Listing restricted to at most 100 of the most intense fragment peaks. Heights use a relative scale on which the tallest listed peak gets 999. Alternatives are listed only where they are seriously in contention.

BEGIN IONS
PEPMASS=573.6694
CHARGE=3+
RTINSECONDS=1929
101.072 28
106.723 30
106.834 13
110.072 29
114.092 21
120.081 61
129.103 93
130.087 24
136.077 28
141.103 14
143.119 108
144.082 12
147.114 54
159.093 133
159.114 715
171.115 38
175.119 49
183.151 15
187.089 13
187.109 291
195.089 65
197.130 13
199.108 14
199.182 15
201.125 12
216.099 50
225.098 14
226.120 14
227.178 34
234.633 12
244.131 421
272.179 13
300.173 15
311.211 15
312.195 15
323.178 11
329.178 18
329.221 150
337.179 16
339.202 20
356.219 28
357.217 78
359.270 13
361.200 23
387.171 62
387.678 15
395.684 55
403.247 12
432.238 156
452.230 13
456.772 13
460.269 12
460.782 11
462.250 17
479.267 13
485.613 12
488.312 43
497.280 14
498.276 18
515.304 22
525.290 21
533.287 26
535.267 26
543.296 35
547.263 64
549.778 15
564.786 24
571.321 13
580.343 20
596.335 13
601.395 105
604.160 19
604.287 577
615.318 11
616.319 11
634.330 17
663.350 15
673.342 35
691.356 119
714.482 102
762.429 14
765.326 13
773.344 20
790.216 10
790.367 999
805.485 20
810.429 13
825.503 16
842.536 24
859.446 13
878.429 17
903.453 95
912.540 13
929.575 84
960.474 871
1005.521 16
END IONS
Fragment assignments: 147.114 [y1 +K]; 359.270 [y3 +LV]; 488.312 [y4 +E]; 601.395 [y5 +I]; 714.482 [y6 +I]; 842.536 [y7 +Q]; 929.575 [y8 +S]; 195.089 [b2 +GH]; 462.250 [b5 +PLG]; 533.287 [b6 +A]; 634.330 [b7 +T]; 691.356 [b8 +G]; 1005.521 [b11 +VSQ]; 129.103 [y1-H2O]; 130.087 [y1-NH3]; 912.540 [y8-NH3]; 616.319 [b7-H2O]; 673.342 [b8-H2O]; 337.179 [b8-H2O(2+)]; 859.446 [b10-H2O]; 101.072 [immonium Q]; 110.072 [immonium H]
Proposed sequence: GHPLGATGVSQIIELVK
Confidence: highly likely, 90%
Mods: none
Molecular formula: C77H131N21O23
Theoretical neutral mass: 1717.9727 Da
Share of listed intensity explained: 14%
Cleavages seen: 12 of 16
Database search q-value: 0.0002
From protein: Non-specific lipid-transfer protein (DEACI_1605, A0A8S0WFD8)
Organism: Acididesulfobacillus acetoxydans
Measured neutral mass: 1717.986 Da
Residues the ladder does not order: G1-H2, P3-G5, L15-V16
Another precursor seems to contribute: SVGLWGDAWR, 2+, precursor 573.79. Ions: 175.119 [y1]; 187.109 [b2]; 244.131 [b3]; 357.217 [b4]; 361.200 [y2]; 432.238 [y3]; 543.296 [b5]; 547.263 [y4]; 604.287 [y5]; 790.367 [y6]; 903.453 [y7]; 960.474 [y8]

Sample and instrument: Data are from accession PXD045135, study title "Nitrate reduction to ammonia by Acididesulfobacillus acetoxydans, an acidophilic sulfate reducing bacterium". Sample from Acididesulfobacillus acetoxydans. Protein digestion was performed with trypsin. Precursors were fragmented using HCD; instrument: Orbitrap Exploris 480.